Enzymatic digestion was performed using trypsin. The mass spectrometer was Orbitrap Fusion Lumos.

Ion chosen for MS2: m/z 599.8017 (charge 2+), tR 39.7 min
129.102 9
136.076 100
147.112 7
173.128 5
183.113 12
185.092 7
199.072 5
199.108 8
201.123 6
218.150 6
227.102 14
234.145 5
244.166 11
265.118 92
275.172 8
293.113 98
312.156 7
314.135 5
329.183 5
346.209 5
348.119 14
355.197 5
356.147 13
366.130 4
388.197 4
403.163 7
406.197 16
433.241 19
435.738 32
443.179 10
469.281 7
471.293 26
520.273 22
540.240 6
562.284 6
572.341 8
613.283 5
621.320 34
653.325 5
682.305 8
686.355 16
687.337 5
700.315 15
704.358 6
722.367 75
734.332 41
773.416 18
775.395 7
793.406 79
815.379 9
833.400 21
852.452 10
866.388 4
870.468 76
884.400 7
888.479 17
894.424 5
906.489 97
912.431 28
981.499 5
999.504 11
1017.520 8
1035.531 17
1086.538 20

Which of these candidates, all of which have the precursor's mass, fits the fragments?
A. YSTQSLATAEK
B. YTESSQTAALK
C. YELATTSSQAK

C
Totals of matched b and y ions: 2 for A, 3 for B and 12 for C.

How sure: very strong, 99%
Peaks accounted for: y1 = 147.11 | y2 = 218.15 | y3 = 346.21 | y4 = 433.24 | y5 = 520.27 | y6 = 621.32 | y7 = 722.37 | y8 = 793.41 | y9 = 906.49 | y10 = 1035.53 | b2 = 293.11 | b3 = 406.20 | y1-H2O = 129.10 | y2-NH3 = 201.12 | y3-NH3 = 329.18 | y7-H2O = 704.36 | y8-H2O = 775.40 | y8-H2O++ = 388.20 | y9-H2O = 888.48 | y10-H2O = 1017.52 | a2 = 265.12 | immonium Y = 136.08
Likely interfering peptide: KEPEESPSPESPEEPK [z=3] - y2 = 244.17 | b3 = 355.20 | b5 = 613.28 | b6 = 700.32 | y7 = 815.38 | b8 = 884.40 | y8 = 912.43